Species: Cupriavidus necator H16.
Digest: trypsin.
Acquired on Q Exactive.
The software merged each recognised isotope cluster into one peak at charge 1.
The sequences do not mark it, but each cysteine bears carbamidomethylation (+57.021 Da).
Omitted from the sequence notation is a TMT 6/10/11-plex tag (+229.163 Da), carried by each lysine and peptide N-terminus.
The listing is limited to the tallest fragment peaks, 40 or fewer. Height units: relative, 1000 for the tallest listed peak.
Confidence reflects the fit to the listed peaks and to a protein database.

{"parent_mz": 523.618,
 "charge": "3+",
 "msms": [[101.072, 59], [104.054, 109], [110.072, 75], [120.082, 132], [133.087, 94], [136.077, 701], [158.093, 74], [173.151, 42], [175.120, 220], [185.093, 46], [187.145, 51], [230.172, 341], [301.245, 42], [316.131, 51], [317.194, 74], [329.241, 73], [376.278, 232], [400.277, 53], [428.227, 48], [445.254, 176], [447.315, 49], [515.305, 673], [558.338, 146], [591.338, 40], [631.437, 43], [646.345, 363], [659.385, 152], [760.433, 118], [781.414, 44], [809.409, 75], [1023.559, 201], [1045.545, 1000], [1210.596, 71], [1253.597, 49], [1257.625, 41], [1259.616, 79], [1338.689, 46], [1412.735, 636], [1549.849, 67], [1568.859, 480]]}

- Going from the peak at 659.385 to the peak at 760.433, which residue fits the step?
  Observed difference: 101.048. Matching residue: threonine (T). Residue mass: 101.048.

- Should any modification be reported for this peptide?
  No modifications to list.

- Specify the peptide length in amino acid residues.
  A total of 12 residues.

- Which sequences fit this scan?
  VADMYTTLQAAR - 90%

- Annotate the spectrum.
  175.12,y1
317.19,y3
445.25,y4
558.34,y5
659.39,y6
760.43,y7
329.24,b1
400.28,b2
515.31,b3
646.35,b4
809.41,b5
158.09,y1-NH3
428.23,y4-NH3
301.25,a1
781.41,a5
101.07,Q immonium
104.05,M immonium
136.08,Y immonium
230.17,intact tag

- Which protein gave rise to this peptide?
  Isovaleryl-CoA dehydrogenase, mitochondrial (ivd1, Q0KFA2), residues 291 to 302; number of other genes with the same peptide: 1.